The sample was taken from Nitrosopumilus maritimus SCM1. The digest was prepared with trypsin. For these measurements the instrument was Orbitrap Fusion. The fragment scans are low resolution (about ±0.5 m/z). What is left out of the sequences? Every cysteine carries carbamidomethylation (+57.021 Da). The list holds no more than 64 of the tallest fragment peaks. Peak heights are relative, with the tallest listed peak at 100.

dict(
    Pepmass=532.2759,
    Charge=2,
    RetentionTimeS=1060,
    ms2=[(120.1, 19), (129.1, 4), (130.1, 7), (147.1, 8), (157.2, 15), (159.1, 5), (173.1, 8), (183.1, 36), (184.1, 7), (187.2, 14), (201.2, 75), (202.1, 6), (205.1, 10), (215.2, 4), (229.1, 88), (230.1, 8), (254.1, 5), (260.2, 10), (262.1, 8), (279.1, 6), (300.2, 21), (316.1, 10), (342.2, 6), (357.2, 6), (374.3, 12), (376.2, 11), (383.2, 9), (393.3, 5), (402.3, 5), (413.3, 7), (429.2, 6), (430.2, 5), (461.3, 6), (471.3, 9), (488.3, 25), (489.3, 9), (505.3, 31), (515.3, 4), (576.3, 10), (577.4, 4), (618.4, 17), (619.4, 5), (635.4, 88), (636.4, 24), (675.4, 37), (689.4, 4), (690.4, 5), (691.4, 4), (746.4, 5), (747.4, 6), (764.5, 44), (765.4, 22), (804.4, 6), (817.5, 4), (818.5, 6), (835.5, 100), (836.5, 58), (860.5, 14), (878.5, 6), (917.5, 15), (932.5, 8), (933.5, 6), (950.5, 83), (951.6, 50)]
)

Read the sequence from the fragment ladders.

The 2+ precursor ion, m/z 532.2759, has neutral mass 1062.537 Da.

y-ion series, C-terminus onward, starting at 19.018 (water plus a proton):
y1 147.1: +128.1 = K/Q
y2 260.2: +113.1 = L/I
y3 374.3: +114.1 = N
y4 488.3: +114.0 = N
y5 635.4: +147.1 = F
y6 764.5: +129.1 = E
y7 835.5: +71.0 = A
y8 950.5: +115.0 = D
What is left from the last y ion to MH+: 113.0 = L/I

b-ion ladder, read starting at the N-terminus, from a single proton (1.007):
b2 229.1: +228.1 = a gap that fits D + L/I, or E + V, or M + P, or N + N (order open)
b3 300.2: +71.1 = A
b4 429.2: +129.0 = E
b5 576.3: +147.1 = F
b6 690.4: +114.1 = N
b7 804.4: +114.0 = N
b8 917.5: +113.1 = L/I
Subtract the last b ion from the whole peptide (MH+, less water): 128.0 = K/Q

For the matched peptide, LDAEFNNIK, the calculated mass is 1062.535 Da. The mass differences alone cannot distinguish L from I or K from Q.

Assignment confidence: firm
Assignments:
ion	m/z
imm. F	120.1
y1-H2O	129.1
y1-NH3	130.1
y1	147.1
a2	201.2
b2	229.1
y2	260.2
b3	300.2
y3-NH3	357.2
y3	374.3
b4	429.2
y4-NH3	471.3
y4	488.3
y4 13C	489.3
b5	576.3
b5 13C	577.4
y5-NH3	618.4
y5-NH3 13C	619.4
y5	635.4
y5 13C	636.4
b6	690.4
y6-H2O	746.4
y6-NH3	747.4
y6	764.5
y6 13C	765.4
b7	804.4
y7-H2O	817.5
y7-NH3	818.5
y7	835.5
y7 13C	836.5
b8	917.5
y8-H2O	932.5
y8	950.5
y8 13C	951.6